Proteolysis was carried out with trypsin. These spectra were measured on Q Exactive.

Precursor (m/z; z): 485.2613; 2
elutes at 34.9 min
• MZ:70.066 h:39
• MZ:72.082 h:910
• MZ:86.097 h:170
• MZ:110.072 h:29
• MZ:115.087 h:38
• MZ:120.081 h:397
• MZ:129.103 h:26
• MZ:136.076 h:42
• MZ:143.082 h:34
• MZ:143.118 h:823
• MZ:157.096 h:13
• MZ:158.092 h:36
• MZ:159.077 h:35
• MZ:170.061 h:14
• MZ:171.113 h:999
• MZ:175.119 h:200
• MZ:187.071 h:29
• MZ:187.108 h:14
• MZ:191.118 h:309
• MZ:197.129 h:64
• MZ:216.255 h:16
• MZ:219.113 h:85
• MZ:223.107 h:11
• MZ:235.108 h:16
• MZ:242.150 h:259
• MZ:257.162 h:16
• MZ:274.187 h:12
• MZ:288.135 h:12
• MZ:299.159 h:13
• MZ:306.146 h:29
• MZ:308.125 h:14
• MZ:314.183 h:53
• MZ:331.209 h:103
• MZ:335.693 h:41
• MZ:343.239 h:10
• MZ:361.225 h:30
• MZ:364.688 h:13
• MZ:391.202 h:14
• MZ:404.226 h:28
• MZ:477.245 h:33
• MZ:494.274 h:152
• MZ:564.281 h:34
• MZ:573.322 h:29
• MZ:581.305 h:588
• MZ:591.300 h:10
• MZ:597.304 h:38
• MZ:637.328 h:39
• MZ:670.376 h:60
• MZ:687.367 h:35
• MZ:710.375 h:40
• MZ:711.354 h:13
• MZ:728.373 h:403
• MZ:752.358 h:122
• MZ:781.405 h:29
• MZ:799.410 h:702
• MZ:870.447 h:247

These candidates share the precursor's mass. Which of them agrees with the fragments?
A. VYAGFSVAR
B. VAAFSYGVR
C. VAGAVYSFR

B: VAAFSYGVR.

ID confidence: near certain
Fragment matches: y1 at 175.119, y2 at 274.187, y3 at 331.209, y4 at 494.274, y5 at 581.305, y6 at 728.373, y6(2+) at 364.688, y7 at 799.410, y8 at 870.447, b2 at 171.113, b3 at 242.150, y1-NH3 at 158.092, y2-NH3 at 257.162, y3-NH3 at 314.183, y4-NH3 at 477.245, y5-NH3 at 564.281, y7-H2O at 781.405, y7-H2O(2+) at 391.202, a2 at 143.118, AA-CO internal at 115.087, GV-CO internal at 129.103, AA internal at 143.082, GV internal at 157.096, AF-CO internal at 191.118, AF internal at 219.113, FS internal at 235.108, AFS-H2O internal at 288.135, AFS internal at 306.146, SYG internal at 308.125, imm. V at 72.082, imm. F at 120.081, imm. Y at 136.076